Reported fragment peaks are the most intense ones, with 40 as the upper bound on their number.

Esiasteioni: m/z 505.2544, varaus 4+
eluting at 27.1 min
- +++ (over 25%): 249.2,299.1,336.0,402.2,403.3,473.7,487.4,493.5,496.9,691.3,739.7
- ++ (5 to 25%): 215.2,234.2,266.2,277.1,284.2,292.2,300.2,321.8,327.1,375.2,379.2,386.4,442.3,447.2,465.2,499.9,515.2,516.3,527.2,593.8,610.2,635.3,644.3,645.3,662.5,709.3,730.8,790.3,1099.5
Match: YYLTPGHSPGHVVYYHK
Chance of being right: 99%
Chemical formula: C97H132N24O24; Mass error: +1.9 ppm; Cleavages seen: 11 of 16; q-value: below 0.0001; Protein: Probable metallo-hydrolase YybB (yybB, P37502); Protein positions: 133-149; Species: Bacillus subtilis; Precursor neutral mass: 2016.988 Da
Identified fragments:
y2-H2O	266.2
y2	284.2
a2	299.1
b2	327.1
y3	447.2
y7++	473.7
y13+++	493.5
b9-H2O++	499.9
y14+++	527.2
y10++	593.8
y4	610.2
y11++	662.5
y5-H2O or y12++	691.3
y5	709.3
y13++	739.7
y6-H2O or y14++	790.3
y9	1099.5

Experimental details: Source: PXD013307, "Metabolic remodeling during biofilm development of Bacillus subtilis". Organism: Bacillus subtilis subsp. subtilis NCIB 3610 = ATCC 6051 = DSM 10. Recorded for this sample: strain: NCIB 3610; material: pellicle biofilm cells; time: 28 h. Peptides were generated by digestion with trypsin. Ions fragmented via HCD. Fragments were measured at unit resolution, so match them within 0.5 m/z.